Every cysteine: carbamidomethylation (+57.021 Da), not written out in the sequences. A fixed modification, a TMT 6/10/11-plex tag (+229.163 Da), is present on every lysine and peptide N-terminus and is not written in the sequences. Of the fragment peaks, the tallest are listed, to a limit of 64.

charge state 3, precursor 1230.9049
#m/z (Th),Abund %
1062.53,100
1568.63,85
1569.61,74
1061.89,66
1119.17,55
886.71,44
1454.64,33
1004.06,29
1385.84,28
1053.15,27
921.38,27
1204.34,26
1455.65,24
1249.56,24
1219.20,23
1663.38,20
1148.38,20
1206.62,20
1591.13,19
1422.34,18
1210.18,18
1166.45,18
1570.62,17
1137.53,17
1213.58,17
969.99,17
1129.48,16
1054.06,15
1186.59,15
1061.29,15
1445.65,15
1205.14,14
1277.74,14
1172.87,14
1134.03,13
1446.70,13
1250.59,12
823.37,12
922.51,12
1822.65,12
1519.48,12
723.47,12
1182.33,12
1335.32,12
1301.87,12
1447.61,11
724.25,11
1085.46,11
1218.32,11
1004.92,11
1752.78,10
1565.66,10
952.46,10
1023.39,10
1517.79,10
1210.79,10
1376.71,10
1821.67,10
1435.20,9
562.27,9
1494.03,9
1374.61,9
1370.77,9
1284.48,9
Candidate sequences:
- TETYVEANM(ox)GLNPSS(ph)PNDPVTNICQAADK: 95%
PTMs: oxidation on M9 and phosphorylation on S15; Formula: C146[13C]8H247N38[15N]2O58PS2; Theoretical neutral mass: 3689.6996 Da; Mass error: -1.8 ppm; Matched intensity: 54%; Backbone bonds with an ion: 14 of 28; From protein: Retinoic acid receptor RXR-alpha (RXRA, P19793); Residues: 246-274; Observed mass: 3689.693 Da; Residues the ladder does not order: T1-V5, G10-L11, P13-S14, P16-D18, P19-V20, N22-I23, C24-A26, A27-K29
Labelled peaks: y3 (562.27) | y6 (921.38) | y8 (1148.38) | y9 (1249.56) | y11 (1445.65) | y11++ (723.47) | y14++ (886.71) | y15++ (969.99) | y17++ (1061.89) | y18++ (1119.17) | y20++ (1204.34) | y21++ (1277.74) | b5 (823.37) | b6 (952.46) | b7 (1023.39) | b8 (1137.53) | b9 (1284.48) | b11 (1454.64) | b12 (1568.63) | b14 (1752.78) | b23-H2O++ (1376.71) | b23++ or y24-H3PO4++ (1385.84) | y26++ or b26++ (1565.66) | y6 13C (922.51) | y9 13C (1250.59) | y11 13C (1446.70) | b11 13C (1455.65) | b12 13C (1569.61)

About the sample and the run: The sample analysed here came from Homo sapiens. Conditions of this sample: material: liver biopsy; clinical group: chronic hepatitis C virus infection; treatment: before and after direct-acting antiviral therapy mixed in TMT plex. Spectrometer: Orbitrap Fusion. Fragment masses are of low resolution, good to about 0.5 m/z.